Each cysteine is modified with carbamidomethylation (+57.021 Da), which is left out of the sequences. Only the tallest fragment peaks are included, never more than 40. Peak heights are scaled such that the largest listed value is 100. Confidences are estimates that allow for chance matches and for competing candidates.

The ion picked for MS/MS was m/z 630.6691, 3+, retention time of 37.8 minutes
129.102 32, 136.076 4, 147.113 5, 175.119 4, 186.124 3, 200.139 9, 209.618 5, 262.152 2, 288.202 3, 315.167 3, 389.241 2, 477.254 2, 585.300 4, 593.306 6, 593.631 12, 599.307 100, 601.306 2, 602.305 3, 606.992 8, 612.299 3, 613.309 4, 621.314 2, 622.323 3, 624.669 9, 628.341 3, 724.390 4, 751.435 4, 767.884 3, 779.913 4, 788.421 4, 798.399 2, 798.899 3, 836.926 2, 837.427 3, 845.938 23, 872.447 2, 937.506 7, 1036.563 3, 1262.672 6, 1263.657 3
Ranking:
  AKDQGKPEVGEYAKLEK (confident, 99%)
PTMs: none | Calculated mass: 1888.9894 Da | Matched intensity: 45% | Protein: Citron Rho-interacting kinase (CIT, O14578) | Location: 613-629 | Protein's organism: Homo sapiens | Precursor neutral mass: 1888.985 Da | Order not shown by the fragments: G5-K6, P7-E8, G10-E11, Y12-K14, L15-E16
Annotated peaks: {"y1": 147.113, "y3": 389.241, "y6": 751.435, "y8": 937.506, "y9": 1036.563, "y11": 1262.672, "y13++": 724.390, "y14++": 788.421, "y15++": 845.938, "y16+++": 606.992, "b2": 200.139, "b3": 315.167, "b6": 628.341, "b9++": 477.254, "b16++": 872.447, "y1-H2O": 129.102, "y14-NH3++": 779.913, "y15-H2O++": 836.926, "y15-NH3++": 837.427, "prec-H2O+++": 624.669, "imm(Y)": 136.076}

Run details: The specimen is from Homo sapiens. Experimental condition: material: cultured breast cancer cells; fraction: 01. The sample was digested using trypsin. Peptide fragmentation: HCD.